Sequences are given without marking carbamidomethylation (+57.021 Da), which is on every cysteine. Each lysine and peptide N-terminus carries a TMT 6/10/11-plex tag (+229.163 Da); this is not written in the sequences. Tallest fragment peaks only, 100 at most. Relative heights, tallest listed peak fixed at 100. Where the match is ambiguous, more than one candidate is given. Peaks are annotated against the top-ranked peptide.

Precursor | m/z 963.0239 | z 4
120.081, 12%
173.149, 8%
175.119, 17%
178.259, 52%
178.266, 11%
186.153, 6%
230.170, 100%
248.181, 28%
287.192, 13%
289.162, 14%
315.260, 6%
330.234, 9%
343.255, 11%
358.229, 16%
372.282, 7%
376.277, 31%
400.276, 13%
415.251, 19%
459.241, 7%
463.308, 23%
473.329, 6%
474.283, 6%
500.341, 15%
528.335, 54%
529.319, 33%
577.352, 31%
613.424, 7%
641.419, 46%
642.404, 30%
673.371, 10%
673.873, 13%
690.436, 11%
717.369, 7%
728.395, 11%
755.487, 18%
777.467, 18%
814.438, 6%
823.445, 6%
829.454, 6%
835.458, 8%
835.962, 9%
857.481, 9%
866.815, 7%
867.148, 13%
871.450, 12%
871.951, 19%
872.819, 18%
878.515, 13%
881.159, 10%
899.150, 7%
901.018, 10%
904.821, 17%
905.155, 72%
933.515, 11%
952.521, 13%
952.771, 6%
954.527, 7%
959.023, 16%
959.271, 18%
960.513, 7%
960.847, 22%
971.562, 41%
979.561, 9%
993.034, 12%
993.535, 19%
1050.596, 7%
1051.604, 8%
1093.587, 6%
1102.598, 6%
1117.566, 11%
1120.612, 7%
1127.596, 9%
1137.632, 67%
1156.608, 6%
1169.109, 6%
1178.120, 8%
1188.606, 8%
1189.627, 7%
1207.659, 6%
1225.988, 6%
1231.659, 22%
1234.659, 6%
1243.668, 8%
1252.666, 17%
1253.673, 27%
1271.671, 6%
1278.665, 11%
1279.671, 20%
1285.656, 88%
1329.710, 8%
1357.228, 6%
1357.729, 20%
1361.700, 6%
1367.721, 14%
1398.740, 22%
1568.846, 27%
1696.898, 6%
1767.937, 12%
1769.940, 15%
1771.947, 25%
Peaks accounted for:
230.170 → cleaved tag
287.192 → b1
372.282 → a2
376.277 → y1
400.276 → b2
463.308 → y2
529.319 → b3
577.352 → y3
642.404 → b4
673.371 → b10(2+)
673.873 → b10(2+) isotope
690.436 → y4
755.487 → b5
777.467 → y5
835.458 → b13(2+)
835.962 → b13(2+) isotope
878.515 → y6
904.821 → b22(3+)
971.562 → b7
979.561 → y7
993.034 → b16(2+)
993.535 → b16(2+) isotope
1050.596 → y8
1051.604 → y8 isotope
1102.598 → b8
1120.612 → y9-NH3
1137.632 → y9
1189.627 → b9
1234.659 → y10-H2O
1243.668 → y21-H2O(2+)
1252.666 → y10
1253.673 → y10 isotope
Likeliest peptide: GLEILTDMSRPVQLSDRETLLN(+0.98)SATTSLNSK
Estimated confidence: highly likely
Elemental formula: C158[13C]8H284N42[15N]2O57S | Calculated mass: 3848.0607 Da | Error: +1.5 ppm | Explained intensity: 38% | Organism: Cricetulus griseus | Observed mass: 3848.066 Da | Residues the ladder does not order: T6-D7, P11-Q13, L14-D16, R17-L21

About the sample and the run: Species sampled: Cricetulus griseus. The study compares the proteomes of antibody-producing Chinese hamster lung (CHL-YN) cells, antibody-producing CHO-K1 cells and Chinese hamster lung tissue. The aim is to find which features of the fast-growing CHL-YN host come from the tissue and which are unique to the cell line. Biological triplicates of each group were TMT10plex-labelled, pooled and fractionated into 24 fractions, so each run holds all groups. Proteins were proteolysed with trypsin. Instrument = Orbitrap Fusion Lumos; fragmentation = HCD.